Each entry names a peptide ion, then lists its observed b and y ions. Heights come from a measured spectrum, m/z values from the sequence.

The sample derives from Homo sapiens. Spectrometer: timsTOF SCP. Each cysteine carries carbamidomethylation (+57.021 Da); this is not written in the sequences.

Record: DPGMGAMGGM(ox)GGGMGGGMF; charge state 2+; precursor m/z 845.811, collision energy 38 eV
270.108(59) b(3) | 297.127(100) y(2) | 354.148(23) y(3) | 401.149(57) b(4) | 411.170(91) y(4) |
458.170(55) b(5) | 468.191(77) y(5) | 529.208(67) b(6) | 599.232(55) y(6) | 656.253(52) y(7) |
660.248(65) b(7) | 713.275(23) y(8) | 717.269(33) b(8) | 770.296(43) y(9) | 774.291(21) b(9) |
917.331(54) y(10) | 921.326(41) b(10) | 974.353(50) y(11) | 978.348(24) b(11) | 1031.374(12) y(12) |
1035.369(34) b(12) | 1092.391(39) b(13) | 1162.415(35) y(13) | 1223.431(43) b(14) | 1280.453(24) b(15) |
1337.474(18) b(16) | 1394.496(14) b(17)

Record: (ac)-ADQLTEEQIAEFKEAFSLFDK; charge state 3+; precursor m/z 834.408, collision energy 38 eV
229.082(80) b(2) | 357.140(76) b(3) | 470.225(30) b(4) | 522.292(76) y(4) | 571.272(62) b(5) |
716.361(72) y(12)^2 | 836.933(82) y(14)^2 | 901.454(76) y(15)^2 | 965.975(100) y(16)^2 | 1016.499(81) y(17)^2 |
1070.500(79) b(9) | 1073.041(47) y(18)^2

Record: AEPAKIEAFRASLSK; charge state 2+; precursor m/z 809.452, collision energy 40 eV
347.229(37) y(3) | 610.356(46) b(6) | 739.398(29) b(7) | 810.436(100) b(8) | 879.505(28) y(8) |
1008.547(14) y(9) | 1121.631(37) y(10)

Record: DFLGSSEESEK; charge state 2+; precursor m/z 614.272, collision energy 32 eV
263.103(100) b(2) | 363.187(63) y(3) | 376.187(85) b(3) | 433.208(7) b(4) | 492.230(24) y(4) |
795.337(52) y(7) | 852.358(74) y(8) | 965.442(69) y(9)

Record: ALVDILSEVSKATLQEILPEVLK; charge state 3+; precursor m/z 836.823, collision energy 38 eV
284.197(39) b(3) | 359.265(27) y(3) | 399.224(41) b(4) | 406.268(100) y(7)^2 | 488.308(5) y(4) |
512.308(71) b(5) | 534.819(70) y(9)^2 | 585.361(54) y(5) | 591.361(59) y(10)^2 | 625.392(43) b(6) |
698.445(36) y(6) | 712.424(23) b(7) | 720.919(52) b(14)^2 | 741.451(52) y(13)^2 | 784.967(48) y(14)^2 |
811.529(72) y(7) | 940.571(31) y(8) | 942.538(51) y(17)^2 | 999.080(80) y(18)^2 | 1068.630(24) y(9) |
1226.699(22) b(12)